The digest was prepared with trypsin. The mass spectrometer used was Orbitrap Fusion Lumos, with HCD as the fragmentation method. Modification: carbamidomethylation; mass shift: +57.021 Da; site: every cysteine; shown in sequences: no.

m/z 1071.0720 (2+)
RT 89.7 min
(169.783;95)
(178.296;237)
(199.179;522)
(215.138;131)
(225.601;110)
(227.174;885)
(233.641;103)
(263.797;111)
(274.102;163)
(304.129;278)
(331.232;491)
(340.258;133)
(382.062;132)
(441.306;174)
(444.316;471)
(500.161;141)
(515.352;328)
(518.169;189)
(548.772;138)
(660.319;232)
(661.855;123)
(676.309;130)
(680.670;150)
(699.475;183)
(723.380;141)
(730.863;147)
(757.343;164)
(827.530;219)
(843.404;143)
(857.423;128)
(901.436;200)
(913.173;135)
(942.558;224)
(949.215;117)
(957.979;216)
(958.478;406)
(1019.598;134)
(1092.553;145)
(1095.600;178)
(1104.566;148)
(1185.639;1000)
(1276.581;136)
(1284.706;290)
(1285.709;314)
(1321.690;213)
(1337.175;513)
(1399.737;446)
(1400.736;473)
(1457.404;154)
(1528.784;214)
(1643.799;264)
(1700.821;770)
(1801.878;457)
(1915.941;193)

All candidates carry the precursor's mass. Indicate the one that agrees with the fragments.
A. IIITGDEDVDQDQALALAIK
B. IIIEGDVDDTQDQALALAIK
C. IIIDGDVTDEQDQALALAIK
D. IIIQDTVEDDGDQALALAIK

IIITGDEDVDQDQALALAIK, candidate A. Matched b and y ions: 19 for A, 11 for B, 11 for C and 11 for D.

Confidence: 0.99
Assignments: [(199.179, "a2"), (215.138, "internal-IT"), (227.174, "b2"), (274.102, "internal-TGD"), (331.232, "y3"), (340.258, "b3"), (441.306, "b4"), (444.316, "y4"), (515.352, "y5"), (699.475, "y7"), (827.530, "y8"), (857.423, "b8"), (901.436, "y17 2+"), (942.558, "y9"), (957.979, "y18 2+"), (958.478, "y18 2+ M+1"), (1185.639, "y11"), (1284.706, "y12"), (1285.709, "y12 M+1"), (1399.737, "y13"), (1400.736, "y13 M+1"), (1528.784, "y14"), (1643.799, "y15"), (1700.821, "y16"), (1801.878, "y17")]